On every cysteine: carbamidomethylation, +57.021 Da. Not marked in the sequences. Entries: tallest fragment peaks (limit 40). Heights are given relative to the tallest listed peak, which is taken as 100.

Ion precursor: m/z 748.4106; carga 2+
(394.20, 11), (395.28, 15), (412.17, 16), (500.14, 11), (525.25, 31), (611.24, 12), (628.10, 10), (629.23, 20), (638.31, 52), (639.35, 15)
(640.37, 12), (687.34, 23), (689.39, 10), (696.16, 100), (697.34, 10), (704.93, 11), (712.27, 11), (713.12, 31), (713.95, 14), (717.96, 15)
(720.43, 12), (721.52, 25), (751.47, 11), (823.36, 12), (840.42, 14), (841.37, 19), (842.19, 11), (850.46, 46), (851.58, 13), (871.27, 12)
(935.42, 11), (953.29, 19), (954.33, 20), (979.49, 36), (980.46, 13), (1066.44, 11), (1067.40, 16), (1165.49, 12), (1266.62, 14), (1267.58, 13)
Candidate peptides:
* QTTGEEVLLIQEK[Label:13C(6)15N(2)]: high, 99%
Modified residues: a heavy SILAC label on K13
Monoisotopic mass: 1494.8021 Da
Error: +3.0 ppm
Share of listed intensity explained: 54%
Bonds covered: 8 of 12
Protein match: Microtubule-actin cross-linking factor 1, isoforms 6/7 (MACF1, O94854)
Protein positions: 1650-1662
Order not fixed by the main ion series: Q1-T2, G4-E5, Q11-K13
Fragment assignments: 394.20 y3-H2O | 412.17 y3 | 500.14 b5-NH3 | 525.25 y4 | 628.10 b6-H2O | 629.23 b6-NH3 | 638.31 y5 | 639.35 y5 M+1 | 751.47 y6 | 840.42 b8-H2O | 841.37 b8-NH3 | 842.19 b8-NH3 M+1 | 850.46 y7 | 851.58 y7 M+1 | 954.33 b9-NH3 | 979.49 y8 | 980.46 y8 M+1 | 1066.44 b10-H2O | 1067.40 b10-NH3 | 1165.49 y10 | 1266.62 y11 | 1267.58 y11 M+1

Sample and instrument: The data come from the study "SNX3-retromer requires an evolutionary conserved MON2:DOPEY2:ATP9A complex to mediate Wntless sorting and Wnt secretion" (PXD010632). Sample from Homo sapiens. Sample details: strain: RPE-1; material: cell lysate; extract: GFP nanotrap immunoprecipitation; silac channels: GFP (light), GFP-SNX3 (medium), GFP-SNX12 (heavy). Cleaved with trypsin. Instrument used: LTQ Orbitrap Velos. Fragmentation used: CID. Fragments were measured at unit resolution, so match them within 0.5 m/z.